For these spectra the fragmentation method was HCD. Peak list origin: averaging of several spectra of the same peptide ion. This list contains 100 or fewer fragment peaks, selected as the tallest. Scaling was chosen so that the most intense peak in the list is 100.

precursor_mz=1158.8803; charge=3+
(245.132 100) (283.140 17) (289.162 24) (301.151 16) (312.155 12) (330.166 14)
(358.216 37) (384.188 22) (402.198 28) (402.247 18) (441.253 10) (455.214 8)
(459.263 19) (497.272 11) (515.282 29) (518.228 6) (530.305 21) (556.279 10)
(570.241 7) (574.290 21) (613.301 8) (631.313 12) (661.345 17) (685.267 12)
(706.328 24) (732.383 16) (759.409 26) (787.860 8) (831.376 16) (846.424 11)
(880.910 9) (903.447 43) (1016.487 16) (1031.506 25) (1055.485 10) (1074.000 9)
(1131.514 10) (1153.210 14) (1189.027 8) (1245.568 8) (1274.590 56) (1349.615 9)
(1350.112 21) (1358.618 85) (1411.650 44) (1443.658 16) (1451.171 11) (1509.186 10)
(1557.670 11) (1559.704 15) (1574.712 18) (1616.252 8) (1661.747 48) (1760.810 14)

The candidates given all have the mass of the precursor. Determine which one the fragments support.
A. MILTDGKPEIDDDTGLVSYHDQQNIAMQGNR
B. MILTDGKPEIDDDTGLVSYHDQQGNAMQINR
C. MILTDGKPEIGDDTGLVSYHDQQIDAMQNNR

Option B.

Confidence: 0.99
Marked peaks:
245.132: b2
289.162: y2
301.151: int(DGK)
312.155: int(LTD-H2O)
330.166: int(LTD)
358.216: b3
402.198: int(TDGK)
402.247: y3
441.253: b4-H2O
455.214: int(PEID)
459.263: b4
530.305: y4
556.279: b5-H2O
570.241: int(PEIDD)
574.290: b5
613.301: b6-H2O
631.313: b6
661.345: y5
685.267: int(PEIDDD)
706.328: y12 2+
732.383: y6
759.409: b7
787.860: y13 2+
831.376: y14 2+
846.424: y7
880.910: y15 2+
903.447: y8
1016.487: y18 2+
1031.506: y9
1074.000: y19 2+
1131.514: y20 2+
1153.210: p-NH3 3+
1189.027: y21 2+
1245.568: y22 2+
1274.590: y11
1349.615: y24-H2O 2+
1350.112: y24-NH3 2+
1358.618: y24 2+
1411.650: y12
1443.658: b13
1451.171: y26 2+
1574.712: y13
1661.747: y14
1760.810: y15